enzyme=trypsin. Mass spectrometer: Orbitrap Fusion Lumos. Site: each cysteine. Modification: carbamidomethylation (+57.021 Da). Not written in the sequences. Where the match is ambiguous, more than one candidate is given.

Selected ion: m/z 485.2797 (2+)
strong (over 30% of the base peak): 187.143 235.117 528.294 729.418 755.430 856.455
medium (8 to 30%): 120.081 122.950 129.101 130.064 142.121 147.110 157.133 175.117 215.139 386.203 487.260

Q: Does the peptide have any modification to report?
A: Modifications to report: none.

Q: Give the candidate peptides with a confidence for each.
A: LTNIPHFK
Confidence in the match: 0.95

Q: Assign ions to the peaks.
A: 147.11 is y1 | 528.29 is y4 | 755.43 is y6 | 856.46 is y7 | 215.14 is b2 | 129.10 is y1-H2O | 187.14 is a2 | 235.12 is int(PH) | 120.08 is imm F

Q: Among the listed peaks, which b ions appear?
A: b2.

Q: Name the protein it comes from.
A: Zinc finger protein ZPR1 (Zpr1, Q9W379), residues 274 to 281.

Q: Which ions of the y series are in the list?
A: y1, y4, y6 and y7.